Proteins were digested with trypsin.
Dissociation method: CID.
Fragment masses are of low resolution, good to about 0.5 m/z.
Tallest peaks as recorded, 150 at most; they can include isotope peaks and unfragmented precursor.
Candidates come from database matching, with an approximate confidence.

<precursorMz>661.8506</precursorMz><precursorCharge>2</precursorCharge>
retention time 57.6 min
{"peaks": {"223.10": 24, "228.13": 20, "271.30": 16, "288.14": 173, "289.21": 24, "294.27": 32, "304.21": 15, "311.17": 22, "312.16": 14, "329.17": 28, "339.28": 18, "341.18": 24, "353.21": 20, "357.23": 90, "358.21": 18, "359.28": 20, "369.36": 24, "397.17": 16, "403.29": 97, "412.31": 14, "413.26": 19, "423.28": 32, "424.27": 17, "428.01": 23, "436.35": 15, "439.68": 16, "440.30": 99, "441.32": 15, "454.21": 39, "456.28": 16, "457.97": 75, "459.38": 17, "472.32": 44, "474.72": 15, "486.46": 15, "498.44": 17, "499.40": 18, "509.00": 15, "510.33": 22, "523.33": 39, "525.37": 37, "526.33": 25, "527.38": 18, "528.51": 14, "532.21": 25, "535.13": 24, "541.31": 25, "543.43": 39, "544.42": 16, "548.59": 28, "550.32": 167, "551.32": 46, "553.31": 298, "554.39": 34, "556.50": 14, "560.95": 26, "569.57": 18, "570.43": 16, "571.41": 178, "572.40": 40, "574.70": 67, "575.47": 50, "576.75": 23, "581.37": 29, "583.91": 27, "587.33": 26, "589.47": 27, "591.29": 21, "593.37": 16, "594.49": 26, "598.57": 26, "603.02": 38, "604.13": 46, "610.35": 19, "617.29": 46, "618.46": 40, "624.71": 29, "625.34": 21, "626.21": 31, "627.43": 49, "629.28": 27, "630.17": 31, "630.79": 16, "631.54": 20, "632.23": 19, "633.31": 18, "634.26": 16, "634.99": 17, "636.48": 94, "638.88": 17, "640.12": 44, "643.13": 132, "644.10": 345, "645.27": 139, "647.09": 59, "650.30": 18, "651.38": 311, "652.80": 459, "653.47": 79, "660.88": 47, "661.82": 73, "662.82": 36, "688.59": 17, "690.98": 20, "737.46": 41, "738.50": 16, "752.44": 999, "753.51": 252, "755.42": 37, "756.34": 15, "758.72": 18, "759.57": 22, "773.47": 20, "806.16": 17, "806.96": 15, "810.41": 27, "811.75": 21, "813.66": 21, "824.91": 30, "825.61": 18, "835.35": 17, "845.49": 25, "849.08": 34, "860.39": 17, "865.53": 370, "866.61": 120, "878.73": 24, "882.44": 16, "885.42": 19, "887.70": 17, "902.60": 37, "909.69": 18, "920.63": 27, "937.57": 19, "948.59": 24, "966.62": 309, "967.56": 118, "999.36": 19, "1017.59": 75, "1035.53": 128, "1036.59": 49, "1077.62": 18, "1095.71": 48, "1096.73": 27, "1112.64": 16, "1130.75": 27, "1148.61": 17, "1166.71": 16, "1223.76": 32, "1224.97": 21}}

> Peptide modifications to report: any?
The answer is no.

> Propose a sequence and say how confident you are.
VGAETITTFDLR [secure, 99%]

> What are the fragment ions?
y2 (288.14) | y3 (403.29) | y4 (550.32) | y5 (651.38) | y6 (752.44) | y7 (865.53) | y8 (966.62) | y11 (1223.76) | b4 (357.23) | b6 (571.41) | b8 (773.47) | b9 (920.63) | b10 (1035.53) | y8-18 (948.59) | b5-18 (440.30) | b6-18 (553.31) | b8-18 (755.42) | b9-18 (902.60) | b10-18 (1017.59) | a4 (329.17) | prec-18^2+ (652.80) | b4 isotope (358.21) | b5-18 isotope (441.32) | y4 isotope (551.32) | b6-18 isotope (554.39) | b6 isotope (572.40) | y6 isotope (753.51) | b8-18 isotope (756.34) | y7 isotope (866.61) | y8 isotope (967.56) | b10 isotope (1036.59)

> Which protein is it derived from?
S-ribosylhomocysteine lyase (luxS, A0A1M5ZPD1, Butyrivibrio fibrisolvens), residues 26 to 37.

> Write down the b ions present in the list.
b4, b6, b8, b9 and b10.